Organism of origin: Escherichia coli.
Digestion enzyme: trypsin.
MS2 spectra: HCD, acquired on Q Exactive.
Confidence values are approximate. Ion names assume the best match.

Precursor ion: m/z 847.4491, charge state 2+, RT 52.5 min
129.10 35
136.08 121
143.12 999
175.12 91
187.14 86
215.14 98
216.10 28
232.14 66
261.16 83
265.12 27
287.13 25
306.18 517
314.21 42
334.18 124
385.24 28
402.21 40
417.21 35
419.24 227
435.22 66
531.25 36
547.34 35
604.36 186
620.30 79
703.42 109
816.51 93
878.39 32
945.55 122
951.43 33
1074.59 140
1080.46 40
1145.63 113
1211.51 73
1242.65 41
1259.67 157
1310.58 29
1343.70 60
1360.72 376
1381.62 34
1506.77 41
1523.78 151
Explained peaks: 136.08 is imm Y, 143.12 is a1, 175.12 is y1, 216.10 is internal-TN, 265.12 is internal-YT, 287.13 is internal-TNA, 306.18 is a2, 334.18 is b2, 402.21 is y3-NH3, 417.21 is b3-H2O, 419.24 is y3, 435.22 is b3, 531.25 is b4-H2O, 547.34 is y4, 604.36 is y5, 620.30 is b5, 703.42 is y6, 816.51 is y7, 878.39 is b7, 945.55 is y8, 1074.59 is y9, 1145.63 is y10, 1242.65 is y11-NH3, 1259.67 is y11, 1343.70 is y12-NH3, 1360.72 is y12, 1506.77 is y13-NH3, 1523.78 is y13
Likeliest peptide: (cam)-IYTNAEELVGKPFR
Conf.: 80%
Runners-up: something else, 20%
Precursor neutral mass: 1692.884 Da